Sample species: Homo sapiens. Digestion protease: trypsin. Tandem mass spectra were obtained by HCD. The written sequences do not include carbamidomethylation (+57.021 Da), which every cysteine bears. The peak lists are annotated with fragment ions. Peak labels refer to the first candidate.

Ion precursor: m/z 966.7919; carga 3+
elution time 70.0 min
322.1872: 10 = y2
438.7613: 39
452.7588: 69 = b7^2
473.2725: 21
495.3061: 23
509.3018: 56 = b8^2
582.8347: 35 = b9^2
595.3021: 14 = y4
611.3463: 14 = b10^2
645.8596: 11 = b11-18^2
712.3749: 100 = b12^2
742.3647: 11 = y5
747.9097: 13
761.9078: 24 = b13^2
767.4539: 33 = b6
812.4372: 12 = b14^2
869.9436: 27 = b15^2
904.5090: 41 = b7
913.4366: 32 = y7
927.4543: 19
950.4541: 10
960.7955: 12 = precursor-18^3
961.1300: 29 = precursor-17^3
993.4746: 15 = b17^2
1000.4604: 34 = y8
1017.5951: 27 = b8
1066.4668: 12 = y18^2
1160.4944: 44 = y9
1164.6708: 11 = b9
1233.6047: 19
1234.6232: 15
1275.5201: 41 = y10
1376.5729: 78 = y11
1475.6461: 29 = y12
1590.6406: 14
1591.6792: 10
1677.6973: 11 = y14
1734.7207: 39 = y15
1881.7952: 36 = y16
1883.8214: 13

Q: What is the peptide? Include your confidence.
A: ILRQQQHLFGSN[+0.9840]VTDCSGNFCLFR
Confidence: secure

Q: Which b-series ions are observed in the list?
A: b6, b7, b8, b9, b10, b12, b13, b14, b15 and b17.

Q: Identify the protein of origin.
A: Serotransferrin (TF, P02787), residues 619 to 642.

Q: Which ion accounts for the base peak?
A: m/z: 712.3749 | Ion: b12^2 | Description: the first 12 residues (ILRQQQHLFGSN), charge 2+